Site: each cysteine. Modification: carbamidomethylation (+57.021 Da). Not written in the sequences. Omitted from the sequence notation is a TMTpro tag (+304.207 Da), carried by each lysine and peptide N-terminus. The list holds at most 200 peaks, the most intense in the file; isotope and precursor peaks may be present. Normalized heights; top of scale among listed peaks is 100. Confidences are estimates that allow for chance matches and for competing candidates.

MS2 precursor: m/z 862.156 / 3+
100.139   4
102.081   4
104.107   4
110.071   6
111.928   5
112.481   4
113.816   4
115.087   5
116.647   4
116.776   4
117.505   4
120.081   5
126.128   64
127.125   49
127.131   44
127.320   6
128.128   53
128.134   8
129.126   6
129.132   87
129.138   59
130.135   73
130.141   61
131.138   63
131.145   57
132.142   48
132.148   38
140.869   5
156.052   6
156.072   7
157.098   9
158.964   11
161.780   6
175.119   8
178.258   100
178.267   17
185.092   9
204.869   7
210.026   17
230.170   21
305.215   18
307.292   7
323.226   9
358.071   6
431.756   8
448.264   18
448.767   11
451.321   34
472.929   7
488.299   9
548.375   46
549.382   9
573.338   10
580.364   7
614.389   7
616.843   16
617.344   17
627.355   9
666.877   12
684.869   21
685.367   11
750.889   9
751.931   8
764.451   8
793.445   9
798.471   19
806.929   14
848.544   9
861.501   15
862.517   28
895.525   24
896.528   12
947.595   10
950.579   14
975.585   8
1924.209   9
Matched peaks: reporter ion 126.128 | reporter ion 127.125 | reporter ion 127.131 | reporter ion 128.128 | reporter ion 128.134 | reporter ion 129.126 | reporter ion 129.132 | reporter ion 129.138 | reporter ion 130.135 | reporter ion 130.141 | reporter ion 131.138 | reporter ion 131.145 | reporter ion 132.142 | reporter ion 132.148 | cleaved tag 305.215 | b6++ 431.756 | y5++ 448.264 | y5++ isotope 448.767 | y1+ 451.321 | b7++ 488.299 | y2+ 614.389 | b9++ 616.843 | b9++ isotope 617.344 | y9++ 627.355 | b13-NH3++ 793.445 | y4+ 798.471 | y5+ 895.525 | y5+ isotope 896.528 | a7+ 947.595 | b7+ 975.585
Match: RGATATLPCVLGTSPPSYK
ID confidence: fairly high
Alternative assignments: none
PTMs: only the fixed ones
Monoisotopic mass: 2583.4340 Da
Bond coverage: 8 of 18
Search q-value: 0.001
From protein: Hyaluronan and proteoglycan link protein 2 (Hapln2, Q9ESM3)
Organism: Mus musculus
Neutral mass: 2583.446 Da
Residues whose order the peaks leave open: R1-T6, P8-C9, L11-S14, P16-S17

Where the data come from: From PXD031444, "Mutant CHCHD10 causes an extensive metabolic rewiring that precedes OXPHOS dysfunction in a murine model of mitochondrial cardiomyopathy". Sample organism: Mus musculus. Sample conditions: material: heart. The digesting enzyme was trypsin. The fragmentation method was HCD, and the measurements were made on Orbitrap Fusion Lumos.